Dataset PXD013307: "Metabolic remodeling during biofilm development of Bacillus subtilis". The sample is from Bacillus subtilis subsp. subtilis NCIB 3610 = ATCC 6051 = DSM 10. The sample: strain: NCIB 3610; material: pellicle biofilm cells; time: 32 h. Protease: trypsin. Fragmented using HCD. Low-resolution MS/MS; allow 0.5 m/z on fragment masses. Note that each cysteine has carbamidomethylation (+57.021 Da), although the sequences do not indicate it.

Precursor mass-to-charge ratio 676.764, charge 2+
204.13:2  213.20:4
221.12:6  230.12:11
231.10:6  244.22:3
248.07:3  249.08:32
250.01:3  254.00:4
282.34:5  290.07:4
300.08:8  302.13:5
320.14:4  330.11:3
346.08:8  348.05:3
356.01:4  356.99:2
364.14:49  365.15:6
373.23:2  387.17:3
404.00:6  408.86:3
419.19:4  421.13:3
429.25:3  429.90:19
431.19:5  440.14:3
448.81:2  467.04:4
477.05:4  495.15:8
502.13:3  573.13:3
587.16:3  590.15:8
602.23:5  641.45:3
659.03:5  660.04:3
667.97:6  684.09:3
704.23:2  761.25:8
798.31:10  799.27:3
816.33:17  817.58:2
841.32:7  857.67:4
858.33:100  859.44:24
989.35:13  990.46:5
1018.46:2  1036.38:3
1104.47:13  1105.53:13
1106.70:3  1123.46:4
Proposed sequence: M(ox)TDMPGNGENDR 0.99
Modifications: oxidation on M1; Monoisotopic mass: 1351.5133 Da; Share of listed intensity explained: 62%; Cleavages seen: 7 of 11; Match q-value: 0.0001; Neutral mass: 1351.513 Da
What each peak is:
* 290.07 = y2
* 590.15 = y5
* 704.23 = y6
* 761.25 = y7
* 858.33 = y8
* 429.90 = y8(2+)
* 989.35 = y9
* 1104.47 = y10
* 249.08 = b2
* 364.14 = b3
* 495.15 = b4
* 387.17 = y3-NH3
* 841.32 = y8-NH3
* 346.08 = b3-H2O
* 477.05 = b4-H2O
* 221.12 = a2
* 467.04 = a4
* 365.15 = b3 isotope
* 859.44 = y8 isotope
* 990.46 = y9 isotope